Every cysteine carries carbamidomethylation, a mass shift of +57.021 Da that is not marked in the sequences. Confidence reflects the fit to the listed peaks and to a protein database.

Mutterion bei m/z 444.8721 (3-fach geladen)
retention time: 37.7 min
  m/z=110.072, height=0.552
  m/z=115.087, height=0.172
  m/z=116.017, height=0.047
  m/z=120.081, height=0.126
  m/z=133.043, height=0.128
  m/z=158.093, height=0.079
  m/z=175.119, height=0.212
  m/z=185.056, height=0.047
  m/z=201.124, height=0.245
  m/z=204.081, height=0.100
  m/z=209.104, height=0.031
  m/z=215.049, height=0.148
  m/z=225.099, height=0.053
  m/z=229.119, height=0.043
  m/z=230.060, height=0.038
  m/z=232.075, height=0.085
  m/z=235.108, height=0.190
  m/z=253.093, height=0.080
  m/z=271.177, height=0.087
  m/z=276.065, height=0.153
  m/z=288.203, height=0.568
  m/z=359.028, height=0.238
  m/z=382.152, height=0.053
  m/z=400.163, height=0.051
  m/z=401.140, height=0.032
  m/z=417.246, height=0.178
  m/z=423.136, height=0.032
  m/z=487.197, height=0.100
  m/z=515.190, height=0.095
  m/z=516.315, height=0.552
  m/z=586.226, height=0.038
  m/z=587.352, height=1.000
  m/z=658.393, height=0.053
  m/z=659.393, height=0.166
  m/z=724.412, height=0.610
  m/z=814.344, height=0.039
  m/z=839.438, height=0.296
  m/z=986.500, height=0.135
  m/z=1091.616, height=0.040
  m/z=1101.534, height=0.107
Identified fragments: 175.119 = y1 +R | 288.203 = y2 +L | 417.246 = y3 +E | 516.315 = y4 +V | 587.352 = y5 +A | 724.412 = y6 +H | 839.438 = y7 +D | 986.500 = y8 +F | 1101.534 = y9 +D | 232.075 = b2 +AC | 158.093 = y1-NH3 | 271.177 = y2-NH3 | 204.081 = a2 | 201.124 = internal VE-CO | 209.104 = internal HA | 225.099 = internal DH-CO | 229.119 = internal VE | 253.093 = internal DH | 276.065 = internal CD | 400.163 = internal FDH | 423.136 = internal CDF | 515.190 = internal DFDH | 110.072 = immonium H | 120.081 = immonium F | 133.043 = immonium C(cam)
Possible peptides:
1) ACDFDHAVELR, 99%
PTMs: only the fixed ones
Formula: C56H85N17O19S
Explained intensity: 80%
Bond coverage: 9 of 10
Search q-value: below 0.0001
Order not fixed by the main ion series: A1-C2

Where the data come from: The sample comes from Schistosoma mansoni. The sample was digested using trypsin.